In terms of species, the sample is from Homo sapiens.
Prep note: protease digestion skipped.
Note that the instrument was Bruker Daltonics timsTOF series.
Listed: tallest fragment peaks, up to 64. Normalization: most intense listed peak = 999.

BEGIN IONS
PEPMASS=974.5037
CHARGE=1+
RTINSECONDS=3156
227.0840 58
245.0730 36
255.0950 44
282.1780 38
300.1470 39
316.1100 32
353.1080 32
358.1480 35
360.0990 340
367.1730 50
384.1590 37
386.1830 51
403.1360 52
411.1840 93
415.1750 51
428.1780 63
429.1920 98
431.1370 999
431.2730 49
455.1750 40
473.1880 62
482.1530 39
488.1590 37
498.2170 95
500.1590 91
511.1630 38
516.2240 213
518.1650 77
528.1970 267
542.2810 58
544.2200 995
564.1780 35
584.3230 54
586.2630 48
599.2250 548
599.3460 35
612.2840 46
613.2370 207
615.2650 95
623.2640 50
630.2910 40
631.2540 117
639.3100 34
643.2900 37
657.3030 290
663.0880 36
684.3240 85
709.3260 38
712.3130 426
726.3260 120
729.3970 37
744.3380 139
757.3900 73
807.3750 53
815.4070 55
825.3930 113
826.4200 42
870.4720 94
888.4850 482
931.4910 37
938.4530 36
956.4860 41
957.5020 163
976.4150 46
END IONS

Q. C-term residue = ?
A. L/I (leucine or isoleucine).

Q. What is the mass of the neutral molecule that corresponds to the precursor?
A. 973.496 Da, obtained as 1 × (m/z − 1.00728).

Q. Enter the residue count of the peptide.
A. Peptide length = 9 residues.

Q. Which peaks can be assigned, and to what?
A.
  431.2730 y4+
  245.0730 b2+ +DE
  360.0990 b3+ +D
  431.1370 b4+ +A
  544.2200 b5+ +I
  657.3030 b6+ +I
  744.3380 b7+ +S
  726.3260 b7-H2O+
  825.3930 b8-H2O+
  403.1360 a4+
  516.2240 a5+
  956.4860 precursor-H2O+
  316.1100 int(EDA)
  429.1920 int(EDAI)

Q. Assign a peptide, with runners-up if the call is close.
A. DEDAIISVL, probability 0.99

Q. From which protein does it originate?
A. Annexin A4 (ANXA4, P09525), residues 33 to 41.

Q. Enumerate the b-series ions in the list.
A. b2, b3, b4, b5, b6 and b7.

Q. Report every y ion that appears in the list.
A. y4.

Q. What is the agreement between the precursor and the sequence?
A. From the calculated m/z, 974.5041, an error of -0.4 ppm follows.